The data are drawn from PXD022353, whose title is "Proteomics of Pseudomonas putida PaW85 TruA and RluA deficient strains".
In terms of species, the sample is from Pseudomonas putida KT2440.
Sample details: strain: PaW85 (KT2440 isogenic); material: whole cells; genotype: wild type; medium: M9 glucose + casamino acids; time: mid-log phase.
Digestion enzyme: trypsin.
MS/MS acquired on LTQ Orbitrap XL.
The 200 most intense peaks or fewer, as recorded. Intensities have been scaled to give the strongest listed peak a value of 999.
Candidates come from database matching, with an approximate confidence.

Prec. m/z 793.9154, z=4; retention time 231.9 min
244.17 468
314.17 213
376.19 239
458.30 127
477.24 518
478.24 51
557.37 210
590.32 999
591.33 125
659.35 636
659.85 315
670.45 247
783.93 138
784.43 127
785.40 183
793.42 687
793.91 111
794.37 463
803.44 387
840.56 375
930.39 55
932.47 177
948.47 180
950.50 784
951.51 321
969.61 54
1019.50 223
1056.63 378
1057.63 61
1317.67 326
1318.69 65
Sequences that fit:
* AKFMGPEGVGNDSISQIAKDASEGLLVTLPK, probability 0.35
* AKFMGPEGVGNDSISQIAQNASEGLLVTLPK selected as M+1, probability 0.20
Peak labels under the best match: 244.17 (y2), 458.30 (y4), 557.37 (y5), 670.45 (y6), 840.56 (y8), 969.61 (y9), 1056.63 (y10), 1057.63 (y10 isotope)